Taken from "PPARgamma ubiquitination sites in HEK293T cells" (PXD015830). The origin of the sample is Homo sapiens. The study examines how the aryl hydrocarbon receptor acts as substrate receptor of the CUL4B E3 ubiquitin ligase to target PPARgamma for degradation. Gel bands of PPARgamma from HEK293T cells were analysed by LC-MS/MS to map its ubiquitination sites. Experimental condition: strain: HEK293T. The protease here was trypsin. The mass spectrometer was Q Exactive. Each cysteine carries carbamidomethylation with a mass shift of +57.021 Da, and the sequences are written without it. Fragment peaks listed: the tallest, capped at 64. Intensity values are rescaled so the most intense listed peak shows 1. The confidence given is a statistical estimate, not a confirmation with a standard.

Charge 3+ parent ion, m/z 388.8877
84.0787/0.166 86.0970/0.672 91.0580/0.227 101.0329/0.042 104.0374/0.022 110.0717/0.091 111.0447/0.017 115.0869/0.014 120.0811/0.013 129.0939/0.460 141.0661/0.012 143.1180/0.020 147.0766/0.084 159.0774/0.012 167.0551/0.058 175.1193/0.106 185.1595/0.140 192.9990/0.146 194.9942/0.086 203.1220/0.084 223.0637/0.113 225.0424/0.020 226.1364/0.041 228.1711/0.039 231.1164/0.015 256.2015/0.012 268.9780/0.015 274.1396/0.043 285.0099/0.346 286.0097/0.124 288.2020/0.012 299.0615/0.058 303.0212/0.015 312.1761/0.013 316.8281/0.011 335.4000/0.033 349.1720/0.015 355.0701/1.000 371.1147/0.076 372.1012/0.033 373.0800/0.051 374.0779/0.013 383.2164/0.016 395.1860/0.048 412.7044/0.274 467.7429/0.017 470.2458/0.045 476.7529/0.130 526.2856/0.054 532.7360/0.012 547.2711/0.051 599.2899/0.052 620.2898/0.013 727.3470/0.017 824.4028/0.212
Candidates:
1. IVKPQESAHR [very high, 99%]
Mods: none; Matched intensity: 31%; Cleavages seen: 9 of 9; Protein's organism: Homo sapiens; Observed mass: 1163.641 Da; Cleavage: one end was not made by the enzyme
Assigned peaks: 86.0970 immonium L/I | 110.0717 immonium H | 175.1193 y1 | 312.1761 y2 | 383.2164 y3 | 412.7044 y7²⁺ | 467.7429 y8-H2O²⁺ | 470.2458 y4 | 476.7529 y8²⁺ | 526.2856 y9²⁺ | 599.2899 y5 | 727.3470 y6 | 824.4028 y7